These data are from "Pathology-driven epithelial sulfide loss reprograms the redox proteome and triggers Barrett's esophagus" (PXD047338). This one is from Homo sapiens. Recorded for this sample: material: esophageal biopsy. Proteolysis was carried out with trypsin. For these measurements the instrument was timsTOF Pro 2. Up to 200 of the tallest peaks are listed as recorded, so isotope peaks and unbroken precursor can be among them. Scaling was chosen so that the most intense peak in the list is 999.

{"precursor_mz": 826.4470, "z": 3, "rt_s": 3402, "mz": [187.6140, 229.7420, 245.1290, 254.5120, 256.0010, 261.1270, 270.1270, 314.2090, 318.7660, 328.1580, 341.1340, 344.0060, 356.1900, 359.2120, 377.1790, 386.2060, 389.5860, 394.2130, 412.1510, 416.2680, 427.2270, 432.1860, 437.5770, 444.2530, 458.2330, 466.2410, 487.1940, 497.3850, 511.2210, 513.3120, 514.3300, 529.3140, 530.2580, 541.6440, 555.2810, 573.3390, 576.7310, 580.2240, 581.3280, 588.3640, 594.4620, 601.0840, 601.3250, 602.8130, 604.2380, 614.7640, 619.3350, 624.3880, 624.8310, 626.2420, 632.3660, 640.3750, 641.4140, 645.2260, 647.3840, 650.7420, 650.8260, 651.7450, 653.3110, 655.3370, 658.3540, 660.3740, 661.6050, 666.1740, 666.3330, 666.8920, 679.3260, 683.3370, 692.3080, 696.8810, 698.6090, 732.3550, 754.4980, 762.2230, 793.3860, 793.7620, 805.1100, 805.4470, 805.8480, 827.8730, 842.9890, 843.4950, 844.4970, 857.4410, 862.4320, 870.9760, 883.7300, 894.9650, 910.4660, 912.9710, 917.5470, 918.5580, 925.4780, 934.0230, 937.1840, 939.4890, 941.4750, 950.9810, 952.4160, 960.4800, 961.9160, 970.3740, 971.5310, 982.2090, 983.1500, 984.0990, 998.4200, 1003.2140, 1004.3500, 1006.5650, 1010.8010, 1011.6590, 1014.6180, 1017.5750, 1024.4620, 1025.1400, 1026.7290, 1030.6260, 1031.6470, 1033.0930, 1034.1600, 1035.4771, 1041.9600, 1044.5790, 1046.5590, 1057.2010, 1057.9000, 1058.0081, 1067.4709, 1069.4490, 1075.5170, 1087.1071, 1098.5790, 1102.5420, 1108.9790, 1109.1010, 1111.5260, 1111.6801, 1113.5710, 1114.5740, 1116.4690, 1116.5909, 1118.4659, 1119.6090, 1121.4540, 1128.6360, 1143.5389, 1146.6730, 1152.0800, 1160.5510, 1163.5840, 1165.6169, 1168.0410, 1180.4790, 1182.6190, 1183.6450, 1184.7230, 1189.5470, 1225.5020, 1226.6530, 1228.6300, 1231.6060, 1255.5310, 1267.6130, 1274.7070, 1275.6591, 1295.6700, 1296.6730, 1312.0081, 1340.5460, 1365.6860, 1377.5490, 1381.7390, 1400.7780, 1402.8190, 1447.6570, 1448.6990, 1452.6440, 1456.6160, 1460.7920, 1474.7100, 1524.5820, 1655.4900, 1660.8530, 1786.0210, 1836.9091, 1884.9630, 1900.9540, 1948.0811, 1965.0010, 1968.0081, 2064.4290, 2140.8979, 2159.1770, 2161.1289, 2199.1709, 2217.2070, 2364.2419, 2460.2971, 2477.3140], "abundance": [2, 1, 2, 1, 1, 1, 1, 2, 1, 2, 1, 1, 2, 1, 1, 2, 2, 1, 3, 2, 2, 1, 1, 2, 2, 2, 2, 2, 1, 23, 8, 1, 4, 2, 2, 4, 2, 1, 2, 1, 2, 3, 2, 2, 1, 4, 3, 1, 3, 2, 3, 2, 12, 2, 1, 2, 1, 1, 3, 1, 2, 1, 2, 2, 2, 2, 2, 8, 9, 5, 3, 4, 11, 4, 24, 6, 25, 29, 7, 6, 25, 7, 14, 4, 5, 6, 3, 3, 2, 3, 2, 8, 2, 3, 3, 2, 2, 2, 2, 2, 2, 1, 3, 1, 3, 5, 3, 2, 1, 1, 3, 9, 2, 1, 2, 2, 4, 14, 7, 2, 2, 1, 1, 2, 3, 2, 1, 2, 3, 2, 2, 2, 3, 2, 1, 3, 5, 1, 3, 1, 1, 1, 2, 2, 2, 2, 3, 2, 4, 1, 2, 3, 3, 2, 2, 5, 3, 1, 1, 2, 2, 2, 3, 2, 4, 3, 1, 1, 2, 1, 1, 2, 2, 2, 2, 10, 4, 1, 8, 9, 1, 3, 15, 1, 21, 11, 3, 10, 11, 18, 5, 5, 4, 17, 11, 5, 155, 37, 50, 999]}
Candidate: IM(+15.99)GPNYTPGKKEDLYLKPIQR
Est. probability: 0.90
Other possibilities: none close
PTMs: oxidation on M2
Theoretical neutral mass: 2476.3148 Da
Bonds covered: 13 of 20
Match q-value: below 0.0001
Protein: Elongation factor 2 (EEF2, P13639)
Location: 429-449
Protein's organism: Homo sapiens
Residues the ladder does not order: G3-Y6, P8-K10, I19-R21
Fragment matches: 416.2680 y3 +IQR, 513.3120 y4 +P, 641.4140 y5 +K, 754.4980 y6 +L, 917.5470 y7 +Y, 1030.6260 y8 +L, 573.3390 y9(2+) +D, 1274.7070 y10 +E, 1402.8190 y11 +K, 842.9890 y14(2+) +PGK, 1786.0210 y15 +T, 2217.2070 y19, 1109.1010 y19(2+), 2364.2419 y20 +M(+15.99), 1182.6190 y20(2+), 261.1270 b2 +IM(+15.99), 692.3080 b6, 1075.5170 b10, 862.4320 b15(2+), 1836.9091 b16 +L, 1965.0010 b17 +K, 624.3880 y5-NH3, 1128.6360 y9-NH3, 2199.1709 y19-H2O, 910.4660 b16-NH3(2+), 805.1100 parent-CH4SO(3+), 2477.3140 parent, 432.1860 internal GPNY, 655.3370 internal PGKKED, 805.4470 parent-CH4SO(3+) isotope, 843.4950 y14(2+) isotope
Likely co-fragmented peptide: GQAAVQQLQAEGLSPR, 2+, precursor 826.94. Ions: 427.2270 b5, 658.3540 y6, 857.4410 y8, 1226.6530 y11